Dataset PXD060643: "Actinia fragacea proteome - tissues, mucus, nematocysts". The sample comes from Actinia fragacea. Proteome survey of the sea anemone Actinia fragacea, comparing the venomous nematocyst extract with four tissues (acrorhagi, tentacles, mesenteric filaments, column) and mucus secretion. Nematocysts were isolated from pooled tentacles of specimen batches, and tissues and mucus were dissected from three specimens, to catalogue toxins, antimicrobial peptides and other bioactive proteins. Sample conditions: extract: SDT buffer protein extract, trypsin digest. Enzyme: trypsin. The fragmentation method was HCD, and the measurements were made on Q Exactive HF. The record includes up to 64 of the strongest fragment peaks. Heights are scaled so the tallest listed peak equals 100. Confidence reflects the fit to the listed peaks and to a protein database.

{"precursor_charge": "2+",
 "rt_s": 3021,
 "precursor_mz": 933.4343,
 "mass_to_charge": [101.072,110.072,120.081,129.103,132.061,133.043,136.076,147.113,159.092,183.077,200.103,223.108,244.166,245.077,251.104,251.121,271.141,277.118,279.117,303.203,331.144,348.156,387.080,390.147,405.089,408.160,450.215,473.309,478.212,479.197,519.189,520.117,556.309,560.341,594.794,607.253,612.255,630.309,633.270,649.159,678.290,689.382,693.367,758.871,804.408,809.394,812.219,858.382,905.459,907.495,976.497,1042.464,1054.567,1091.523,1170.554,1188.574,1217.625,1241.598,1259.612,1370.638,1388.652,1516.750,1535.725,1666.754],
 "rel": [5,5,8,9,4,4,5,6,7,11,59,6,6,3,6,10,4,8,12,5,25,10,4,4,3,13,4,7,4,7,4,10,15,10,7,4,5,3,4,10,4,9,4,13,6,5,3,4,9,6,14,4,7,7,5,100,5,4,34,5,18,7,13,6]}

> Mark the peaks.
mz,ion
147.113,y1
303.203,y3
473.309,y5
560.341,y6
689.382,y7
804.408,y8
905.459,y9
976.497,y10
1091.523,y11
1188.574,y12
594.794,y12++
1259.612,y13
630.309,y13++
1388.652,y14
1535.725,y15
1666.754,y16
200.103,b2
331.144,b3
478.212,b4
607.253,b5
678.290,b6
129.103,y1-H2O
1170.554,y12-H2O
1241.598,y13-H2O
1370.638,y14-H2O
183.077,b2-NH3
450.215,a4
245.077,int DE
251.121,int MF-CO
277.118,int FE
279.117,int MF
348.156,int FEA
390.147,int MFE-H2O
408.160,int MFE
479.197,int MFEA
101.072,Q immonium
120.081,F immonium

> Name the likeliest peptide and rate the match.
{"AQMFEAPDATDESGLGVK": "99%"}

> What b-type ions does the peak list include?
b2, b3, b4, b5 and b6.

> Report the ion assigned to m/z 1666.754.
m/z 1666.754 = y16; the last 16 residues (MFEAPDATDESGLGVK), charge 1+.

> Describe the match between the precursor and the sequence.
Against the calculated m/z of 933.4329, the error is +1.5 ppm.

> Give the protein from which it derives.
Vacuolar protein-sorting-associated protein 25 (LOC116294673, A0A6P8HZS5, Actinia tenebrosa), residues 162 to 179.